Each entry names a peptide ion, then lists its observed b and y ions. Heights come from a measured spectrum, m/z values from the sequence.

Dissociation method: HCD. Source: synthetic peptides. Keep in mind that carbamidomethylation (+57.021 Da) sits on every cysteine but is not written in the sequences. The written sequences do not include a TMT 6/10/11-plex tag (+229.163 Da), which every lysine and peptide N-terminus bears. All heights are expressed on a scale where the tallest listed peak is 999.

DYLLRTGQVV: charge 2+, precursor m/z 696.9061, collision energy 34
118.086, 80 (y1+)
217.155, 220 (y2+)
345.197, 999 (b1+)
445.768, 310 (b5++)
496.292, 70 (b6++)
503.282, 20 (y5+)
508.260, 330 (b2+)
524.811, 120 (y9++)
588.832, 699 (b8++)
621.345, 609 (b3+)
638.367, 440 (b9++)
659.383, 110 (y6+)
734.429, 360 (b4+)
772.468, 130 (y7+)
885.552, 120 (y8+)
890.530, 20 (b5+)
1048.615, 519 (y9+)
1176.657, 50 (b8+)

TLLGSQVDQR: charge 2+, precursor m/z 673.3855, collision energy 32
175.119, 150 (y1+)
303.178, 999 (y2+)
331.218, 180 (b1+)
418.204, 30 (y3+)
444.302, 210 (b2+)
517.273, 20 (y4+)
557.386, 190 (b3+)
614.407, 100 (b4+)
645.331, 20 (y5+)
701.440, 80 (b5+)
732.363, 40 (y6+)
789.385, 180 (y7+)
829.498, 170 (b6+)
902.469, 140 (y8+)
928.567, 90 (b7+)
1015.553, 140 (y9+)
1043.593, 539 (b8+)
1171.652, 60 (b9+)

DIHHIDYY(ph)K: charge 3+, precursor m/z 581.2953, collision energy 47
298.174, 20 (b3++)
345.197, 999 (b1+)
366.703, 70 (b4++)
376.276, 250 (y1+)
458.281, 659 (b2+)
480.759, 50 (b6++)
595.340, 619 (b3+)
619.305, 70 (y2+)
732.399, 20 (b4+)
782.369, 80 (y3+)
897.396, 60 (y4+)
1010.480, 20 (y5+)

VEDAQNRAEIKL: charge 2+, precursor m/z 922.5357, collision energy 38
329.239, 310 (b1+)
458.281, 220 (b2+)
489.360, 320 (y2+)
521.778, 40 (b7++)
536.837, 30 (y7++)
573.308, 679 (b3+)
600.867, 20 (y8++)
602.444, 210 (y3+)
621.817, 110 (b9++)
636.385, 999 (y9++)
644.345, 90 (b4+)
678.359, 30 (b10++)
693.899, 230 (y10++)
731.486, 80 (y4+)
758.420, 30 (y11++)
772.404, 90 (b5+)
802.524, 160 (y5+)
856.988, 210 (b11++)
886.447, 70 (b6+)
958.625, 30 (y6+)
1042.548, 90 (b7+)
1072.668, 30 (y7+)
1242.628, 100 (b9+)
1271.763, 240 (y9+)
1355.712, 40 (b10+)
1386.790, 70 (y10+)
1515.833, 90 (y11+)